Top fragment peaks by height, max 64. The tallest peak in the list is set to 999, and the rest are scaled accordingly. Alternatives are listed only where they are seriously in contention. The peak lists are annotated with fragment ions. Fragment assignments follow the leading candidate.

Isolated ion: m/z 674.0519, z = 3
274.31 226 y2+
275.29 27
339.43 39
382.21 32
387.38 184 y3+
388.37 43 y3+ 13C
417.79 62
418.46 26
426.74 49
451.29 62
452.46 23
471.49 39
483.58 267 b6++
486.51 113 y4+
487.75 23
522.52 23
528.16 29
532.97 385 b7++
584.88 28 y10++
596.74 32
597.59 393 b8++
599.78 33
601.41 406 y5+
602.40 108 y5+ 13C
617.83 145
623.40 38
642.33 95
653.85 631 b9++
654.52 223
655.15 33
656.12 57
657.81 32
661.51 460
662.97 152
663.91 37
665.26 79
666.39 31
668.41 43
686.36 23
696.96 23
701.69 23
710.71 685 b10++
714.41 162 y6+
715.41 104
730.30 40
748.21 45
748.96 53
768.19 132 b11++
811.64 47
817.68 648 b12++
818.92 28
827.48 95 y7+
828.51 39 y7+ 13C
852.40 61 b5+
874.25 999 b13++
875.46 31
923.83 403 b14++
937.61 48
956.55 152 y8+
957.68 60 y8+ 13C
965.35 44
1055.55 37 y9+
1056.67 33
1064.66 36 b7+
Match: (+304.21)-SC(+57.02)QTALVEILDVIVR
ID confidence: 99%
Formula: C82[13C]7H155N21[15N]2O27S; Monoisotopic mass: 2019.1359 Da; Intensity explained: 72%; Bonds covered: 10 of 14; From protein: Isoleucine--tRNA ligase, mitochondrial (IARS2, Q9NSE4); Precursor neutral mass: 2019.134 Da

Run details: The material is from Homo sapiens. Sample conditions: material: cultured cells; health: pancreatic ductal adenocarcinoma (KRAS mutant); extract: total peptides (global proteome); multiplexed conditions: SCH772984 1 uM vs vehicle (DMSO), 1 h and 24 h; fraction: 16. The protease used was trypsin. Fragmentation was carried out by CID, with Orbitrap Fusion Lumos as the instrument. Fragment tolerance: 0.5 m/z.